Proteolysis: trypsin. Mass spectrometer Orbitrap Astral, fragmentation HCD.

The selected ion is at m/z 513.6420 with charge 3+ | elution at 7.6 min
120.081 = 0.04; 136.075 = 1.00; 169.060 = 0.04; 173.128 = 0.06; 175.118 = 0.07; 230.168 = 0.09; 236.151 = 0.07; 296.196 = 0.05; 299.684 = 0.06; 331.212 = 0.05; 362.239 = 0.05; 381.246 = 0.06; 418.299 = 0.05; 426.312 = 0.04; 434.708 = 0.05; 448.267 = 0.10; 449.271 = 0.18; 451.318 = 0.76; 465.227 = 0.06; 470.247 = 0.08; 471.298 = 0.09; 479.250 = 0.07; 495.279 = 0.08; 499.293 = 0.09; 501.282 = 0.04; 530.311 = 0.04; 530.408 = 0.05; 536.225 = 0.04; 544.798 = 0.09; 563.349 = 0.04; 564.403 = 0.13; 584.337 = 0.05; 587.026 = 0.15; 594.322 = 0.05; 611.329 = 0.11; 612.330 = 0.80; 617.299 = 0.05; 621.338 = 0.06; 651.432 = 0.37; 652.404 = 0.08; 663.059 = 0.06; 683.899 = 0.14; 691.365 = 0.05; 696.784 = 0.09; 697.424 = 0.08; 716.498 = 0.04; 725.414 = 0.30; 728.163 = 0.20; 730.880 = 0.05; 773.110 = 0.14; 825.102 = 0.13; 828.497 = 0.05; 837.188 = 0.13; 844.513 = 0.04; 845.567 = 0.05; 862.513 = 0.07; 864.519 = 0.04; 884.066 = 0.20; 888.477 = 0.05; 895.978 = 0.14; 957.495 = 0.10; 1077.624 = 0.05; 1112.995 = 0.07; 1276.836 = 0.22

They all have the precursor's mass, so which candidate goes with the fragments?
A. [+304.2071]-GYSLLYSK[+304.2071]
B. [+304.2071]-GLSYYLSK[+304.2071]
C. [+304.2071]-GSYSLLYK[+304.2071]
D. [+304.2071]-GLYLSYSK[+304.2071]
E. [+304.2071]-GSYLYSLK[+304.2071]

E, that is, [+304.2071]-GSYLYSLK[+304.2071].

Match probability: 0.99
Fragment ions: y1 451.318, y2 564.403, y3 651.432, b1 362.239, b2 449.271, b3 612.330, b4 725.414, b5 888.477, b3-18 594.322, b6-18 957.495, a3 584.337, a4 697.424, imm. Y 136.075